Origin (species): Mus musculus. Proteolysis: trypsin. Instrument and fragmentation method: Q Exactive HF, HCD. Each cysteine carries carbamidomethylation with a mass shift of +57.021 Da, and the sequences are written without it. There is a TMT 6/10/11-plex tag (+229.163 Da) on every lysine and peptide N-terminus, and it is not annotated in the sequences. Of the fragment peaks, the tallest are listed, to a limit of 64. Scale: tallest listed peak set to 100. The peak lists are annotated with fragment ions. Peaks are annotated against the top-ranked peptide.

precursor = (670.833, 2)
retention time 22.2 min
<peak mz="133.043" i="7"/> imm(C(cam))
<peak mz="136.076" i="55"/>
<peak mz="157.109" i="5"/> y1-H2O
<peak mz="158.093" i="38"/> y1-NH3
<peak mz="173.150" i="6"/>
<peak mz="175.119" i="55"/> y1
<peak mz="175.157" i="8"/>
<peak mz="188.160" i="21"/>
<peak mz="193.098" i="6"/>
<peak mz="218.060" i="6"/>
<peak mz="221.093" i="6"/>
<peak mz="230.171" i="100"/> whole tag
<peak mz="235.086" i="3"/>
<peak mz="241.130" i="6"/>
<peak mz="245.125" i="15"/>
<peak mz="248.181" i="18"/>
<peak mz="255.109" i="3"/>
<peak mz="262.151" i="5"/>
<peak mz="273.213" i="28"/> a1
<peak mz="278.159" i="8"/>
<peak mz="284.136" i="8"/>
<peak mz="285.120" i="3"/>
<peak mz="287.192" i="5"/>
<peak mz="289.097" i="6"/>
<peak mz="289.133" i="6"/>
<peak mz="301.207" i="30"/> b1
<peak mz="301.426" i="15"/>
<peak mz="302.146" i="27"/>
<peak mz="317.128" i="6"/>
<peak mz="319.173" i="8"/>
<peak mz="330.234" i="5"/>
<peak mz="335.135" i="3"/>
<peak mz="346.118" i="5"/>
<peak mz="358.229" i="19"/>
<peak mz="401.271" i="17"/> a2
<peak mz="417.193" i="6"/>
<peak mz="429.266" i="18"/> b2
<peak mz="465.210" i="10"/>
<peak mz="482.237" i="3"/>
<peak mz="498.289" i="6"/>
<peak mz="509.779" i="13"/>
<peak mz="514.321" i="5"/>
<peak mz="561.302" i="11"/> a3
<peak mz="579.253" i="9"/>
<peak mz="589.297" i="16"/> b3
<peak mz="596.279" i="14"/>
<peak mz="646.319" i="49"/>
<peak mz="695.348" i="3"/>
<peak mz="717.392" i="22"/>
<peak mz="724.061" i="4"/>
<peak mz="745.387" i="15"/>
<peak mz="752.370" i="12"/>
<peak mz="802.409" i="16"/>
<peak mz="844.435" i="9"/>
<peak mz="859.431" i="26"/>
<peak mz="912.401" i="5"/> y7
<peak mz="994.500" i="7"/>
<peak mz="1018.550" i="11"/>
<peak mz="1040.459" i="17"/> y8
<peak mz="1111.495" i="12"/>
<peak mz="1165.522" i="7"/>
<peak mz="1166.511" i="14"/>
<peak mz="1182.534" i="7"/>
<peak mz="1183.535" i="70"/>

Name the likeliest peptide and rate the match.
AQCIQ(+0.98)SM(+15.99)TR
Confidence: probable

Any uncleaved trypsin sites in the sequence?
Count: 0.